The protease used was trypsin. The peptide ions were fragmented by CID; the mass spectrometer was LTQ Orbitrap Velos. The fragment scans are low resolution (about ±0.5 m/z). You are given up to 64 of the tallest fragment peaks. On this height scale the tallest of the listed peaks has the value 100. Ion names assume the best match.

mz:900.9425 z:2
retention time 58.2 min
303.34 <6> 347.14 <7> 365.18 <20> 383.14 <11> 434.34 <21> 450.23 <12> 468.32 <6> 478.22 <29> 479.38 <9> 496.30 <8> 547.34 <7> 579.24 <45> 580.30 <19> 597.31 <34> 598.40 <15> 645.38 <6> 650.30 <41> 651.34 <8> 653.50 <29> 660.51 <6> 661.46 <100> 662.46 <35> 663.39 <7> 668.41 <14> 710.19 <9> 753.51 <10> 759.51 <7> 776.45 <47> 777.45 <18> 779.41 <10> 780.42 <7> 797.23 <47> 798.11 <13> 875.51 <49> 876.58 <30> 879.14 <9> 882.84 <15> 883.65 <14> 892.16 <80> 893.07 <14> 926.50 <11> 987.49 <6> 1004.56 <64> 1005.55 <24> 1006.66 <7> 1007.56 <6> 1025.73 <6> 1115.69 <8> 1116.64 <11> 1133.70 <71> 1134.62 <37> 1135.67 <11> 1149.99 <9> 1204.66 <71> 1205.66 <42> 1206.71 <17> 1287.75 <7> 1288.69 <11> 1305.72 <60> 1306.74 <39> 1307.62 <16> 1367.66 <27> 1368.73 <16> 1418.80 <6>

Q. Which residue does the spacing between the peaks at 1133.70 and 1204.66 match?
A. gap=70.96; residue=alanine (A); residue mass=71.04

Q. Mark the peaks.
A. 303.34 -> y2, 434.34 -> y3, 547.34 -> y4, 661.46 -> y5, 776.45 -> y6, 875.51 -> y7, 1004.56 -> y8, 1133.70 -> y9, 1204.66 -> y10, 1305.72 -> y11, 653.50 -> y11^2, 1418.80 -> y12, 710.19 -> y12^2, 753.51 -> y13^2, 797.23 -> y14^2, 383.14 -> b4, 496.30 -> b5, 597.31 -> b6, 668.41 -> b7, 926.50 -> b9, 1367.66 -> b13, 759.51 -> y6-NH3, 987.49 -> y8-NH3, 1115.69 -> y9-H2O, 1116.64 -> y9-NH3, 1287.75 -> y11-H2O, 1288.69 -> y11-NH3, 365.18 -> b4-H2O, 478.22 -> b5-H2O, 579.24 -> b6-H2O, 650.30 -> b7-H2O, 779.41 -> b8-H2O, 468.32 -> a5, 892.16 -> precursor-H2O^2, 479.38 -> b5-H2O iso1, 598.40 -> b6 iso1, 662.46 -> y5 iso1, 777.45 -> y6 iso1, 876.58 -> y7 iso1, 1005.55 -> y8 iso1, 1134.62 -> y9 iso1, 1205.66 -> y10 iso1, 1306.74 -> y11 iso1, 1368.73 -> b13 iso1

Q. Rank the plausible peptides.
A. (-17.03)-QPSSLTAEEVDNIMKR
Posterior probability: 0.99

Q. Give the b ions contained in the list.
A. b4, b5, b6, b7, b9 and b13.

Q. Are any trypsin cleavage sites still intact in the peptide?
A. n = 1; after K15.

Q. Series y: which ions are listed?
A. y2, y3, y4, y5, y6, y7, y8, y9, y10, y11, y12, y13 and y14.